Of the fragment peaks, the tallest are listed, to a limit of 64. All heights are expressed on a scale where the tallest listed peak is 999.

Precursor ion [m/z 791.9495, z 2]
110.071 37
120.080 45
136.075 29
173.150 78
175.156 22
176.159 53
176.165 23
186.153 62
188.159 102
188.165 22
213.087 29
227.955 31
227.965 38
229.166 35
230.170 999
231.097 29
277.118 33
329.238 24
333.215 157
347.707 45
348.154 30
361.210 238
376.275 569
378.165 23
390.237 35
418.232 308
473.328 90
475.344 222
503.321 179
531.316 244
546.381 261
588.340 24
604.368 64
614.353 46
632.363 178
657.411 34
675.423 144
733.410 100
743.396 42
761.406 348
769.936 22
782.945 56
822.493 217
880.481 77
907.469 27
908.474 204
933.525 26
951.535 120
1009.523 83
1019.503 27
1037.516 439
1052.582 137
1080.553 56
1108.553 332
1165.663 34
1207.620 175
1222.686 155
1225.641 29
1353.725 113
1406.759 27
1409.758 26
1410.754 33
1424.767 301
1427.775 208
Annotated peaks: 376.275 is y1 +K(+229.16); 475.344 is y2 +V; 546.381 is y3 +A; 675.423 is y4 +E; 822.493 is y5 +F; 951.535 is y6 +E; 1052.582 is y7 +T; 1165.663 is y8 +L; 1222.686 is y9 +G; 361.210 is b1 +(+229.16)-M; 418.232 is b2 +G; 531.316 is b3 +L; 632.363 is b4 +T; 761.406 is b5 +E; 908.474 is b6 +F; 1037.516 is b7 +E; 1108.553 is b8 +A; 1207.620 is b9 +V; 657.411 is y4-H2O; 933.525 is y6-H2O; 614.353 is b4-H2O; 743.396 is b5-H2O; 1019.503 is b7-H2O; 333.215 is a1; 390.237 is a2; 503.321 is a3; 604.368 is a4; 733.410 is a5; 880.481 is a6; 1009.523 is a7; 1080.553 is a8; 782.945 is precursor-H2O 2+; 213.087 is int TE-H2O; 231.097 is int TE; 277.118 is int EF; 348.154 is int FEA; 378.165 is int TEF; 120.080 is immonium F; 230.170 is tag ion
Top candidate: (+229.16)-MGLTEFEAVK(+229.16) (firm)
Modified residues: a TMT 6/10/11-plex tag on the N-terminus and a TMT 6/10/11-plex tag on K10
Precursor error: +0.1 ppm
Share of listed intensity explained: 81%
Bond coverage: 9 of 9
Protein: Arginine kinase 1 (Argk1, P48610)
Protein positions: 331-340
Taxon: Drosophila melanogaster
Precursor neutral mass: 1581.884 Da
Stretches of unproven order: none

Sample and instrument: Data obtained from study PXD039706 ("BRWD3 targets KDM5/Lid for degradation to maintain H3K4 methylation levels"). Species sampled: Drosophila melanogaster. enzyme=trypsin. Instrument: Orbitrap Fusion (fragmentation by HCD).